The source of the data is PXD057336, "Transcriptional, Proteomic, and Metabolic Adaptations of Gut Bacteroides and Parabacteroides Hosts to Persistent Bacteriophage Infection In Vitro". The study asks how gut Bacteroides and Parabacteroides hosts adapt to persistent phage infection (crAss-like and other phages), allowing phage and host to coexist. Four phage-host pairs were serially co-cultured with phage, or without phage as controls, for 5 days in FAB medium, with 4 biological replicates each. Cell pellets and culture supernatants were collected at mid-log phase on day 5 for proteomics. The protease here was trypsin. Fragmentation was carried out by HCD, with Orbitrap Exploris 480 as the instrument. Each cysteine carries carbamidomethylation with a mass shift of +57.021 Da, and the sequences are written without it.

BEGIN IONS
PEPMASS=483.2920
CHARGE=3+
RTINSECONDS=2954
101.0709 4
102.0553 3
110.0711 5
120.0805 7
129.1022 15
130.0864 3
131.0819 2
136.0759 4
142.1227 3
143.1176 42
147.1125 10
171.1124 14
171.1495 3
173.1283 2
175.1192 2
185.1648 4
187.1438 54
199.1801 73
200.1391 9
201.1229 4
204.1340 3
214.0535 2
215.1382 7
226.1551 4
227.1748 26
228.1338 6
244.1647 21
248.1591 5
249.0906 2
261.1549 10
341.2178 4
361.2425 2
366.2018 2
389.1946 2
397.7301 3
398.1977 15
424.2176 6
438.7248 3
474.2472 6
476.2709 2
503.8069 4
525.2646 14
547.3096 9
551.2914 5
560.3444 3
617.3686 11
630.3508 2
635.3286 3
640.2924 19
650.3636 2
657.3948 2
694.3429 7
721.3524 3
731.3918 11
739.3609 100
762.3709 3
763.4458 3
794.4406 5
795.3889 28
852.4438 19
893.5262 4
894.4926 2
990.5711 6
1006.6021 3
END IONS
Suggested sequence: TINILVHKDAVPK (99%)
Modified residues: none
Theoretical neutral mass: 1446.8558 Da
Error: -1.2 ppm
Bonds covered: 8 of 12
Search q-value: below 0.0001
Observed mass: 1446.854 Da
Order taken from the database: T1-I2, K8-V11
Annotation: 147.1125 = y1, 244.1647 = y2, 657.3948 = y6, 794.4406 = y7, 397.7301 = y7²⁺, 893.5262 = y8, 1006.6021 = y9, 503.8069 = y9²⁺, 560.3444 = y10²⁺, 617.3686 = y11²⁺, 215.1382 = b2, 129.1022 = y1-H2O, 130.0864 = y1-NH3, 226.1551 = y2-H2O, 187.1438 = a2, 341.2178 = internal INI, 110.0711 = H immonium
Apparently also in the isolation window: AVTM[+15.9949]ADITK, charge 2, m/z 483.25; its peaks: 171.1124 = b2, 248.1591 = y2, 361.2425 = y3, 476.2709 = y4, 547.3096 = y5, 694.3429 = y6, 795.3889 = y7